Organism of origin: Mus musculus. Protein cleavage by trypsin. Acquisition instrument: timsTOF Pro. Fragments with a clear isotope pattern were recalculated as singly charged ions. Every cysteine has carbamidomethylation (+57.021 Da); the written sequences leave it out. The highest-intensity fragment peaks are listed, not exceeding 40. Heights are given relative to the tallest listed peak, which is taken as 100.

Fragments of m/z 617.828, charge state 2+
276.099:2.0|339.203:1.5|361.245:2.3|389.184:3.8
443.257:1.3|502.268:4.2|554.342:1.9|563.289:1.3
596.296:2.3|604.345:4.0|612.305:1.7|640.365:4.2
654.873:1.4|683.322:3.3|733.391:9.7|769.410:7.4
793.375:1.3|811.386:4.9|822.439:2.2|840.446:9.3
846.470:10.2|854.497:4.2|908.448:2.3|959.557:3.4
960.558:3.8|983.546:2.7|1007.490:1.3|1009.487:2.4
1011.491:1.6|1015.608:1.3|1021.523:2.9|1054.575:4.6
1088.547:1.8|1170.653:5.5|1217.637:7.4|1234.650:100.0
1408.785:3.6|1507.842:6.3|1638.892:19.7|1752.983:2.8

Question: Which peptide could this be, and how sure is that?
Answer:
1. M[Oxidation]QILEGWK[hydroxyisobutyryl]K, 0.85

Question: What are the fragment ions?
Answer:
y2: 361.245
y4: 604.345
y5: 733.391
y6: 846.470
y7: 959.557
b2: 276.099
b3: 389.184
b4: 502.268
b8: 1088.547
parent: 1234.650
y7 isotope: 960.558

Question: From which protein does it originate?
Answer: NAD(P)H dehydrogenase [quinone] 1 (Nqo1, Q64669), residues 202 to 210.

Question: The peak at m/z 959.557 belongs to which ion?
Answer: The peak at m/z 959.557 is y7: the last 7 residues (ILEGWKK), charge 1+.